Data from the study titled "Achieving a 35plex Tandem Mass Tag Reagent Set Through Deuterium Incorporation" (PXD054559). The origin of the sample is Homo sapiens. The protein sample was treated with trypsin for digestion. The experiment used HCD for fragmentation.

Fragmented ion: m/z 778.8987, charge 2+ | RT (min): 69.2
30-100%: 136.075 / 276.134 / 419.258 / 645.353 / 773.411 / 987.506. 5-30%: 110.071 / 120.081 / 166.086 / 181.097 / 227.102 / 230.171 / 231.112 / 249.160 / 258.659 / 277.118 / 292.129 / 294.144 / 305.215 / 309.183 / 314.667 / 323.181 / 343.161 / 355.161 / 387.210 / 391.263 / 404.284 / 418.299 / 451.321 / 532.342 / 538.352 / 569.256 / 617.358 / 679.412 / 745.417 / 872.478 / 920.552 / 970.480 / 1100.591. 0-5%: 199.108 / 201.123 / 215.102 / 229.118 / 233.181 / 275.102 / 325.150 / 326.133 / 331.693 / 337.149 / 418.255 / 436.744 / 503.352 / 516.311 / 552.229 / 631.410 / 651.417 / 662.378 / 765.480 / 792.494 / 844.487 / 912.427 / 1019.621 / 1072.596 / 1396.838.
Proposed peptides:
* (tmtpro)-NPEQVDLYQF, 99%
Formula: C65[13C]7H106N14[15N]2O22
Intensity explained: 74%
Bonds covered: 9 of 9
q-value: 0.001
From protein: Methionine--tRNA ligase, cytoplasmic (MARS1, P56192)
Position in protein: 542-551
Taxon: Homo sapiens
Specificity: one end was not made by the enzyme
Stretches of unproven order: none
Explained peaks: 419.258: b1; 136.075: imm. Y; 987.506: b6; 645.353: b3; 773.411: b4; 276.134: y2-H2O; 277.118: y2-NH3; 292.129: int(YQ); 166.086: y1; 1100.591: b7; 355.161: int(PEQ); 569.256: int(PEQVD); 872.478: b5; 120.081: imm. F; 343.161: int(QVD); 305.215: whole tag; 745.417: a4; 227.102: int(PE); 294.144: y2; 617.358: a3; 391.263: a1; 970.480: b6-NH3; 201.123: int(DL-CO); 199.108: int(PE-CO); 516.311: b2; 215.102: int(VD); 337.149: int(PEQ-H2O); 844.487: a5; 1072.596: a7; 229.118: int(DL)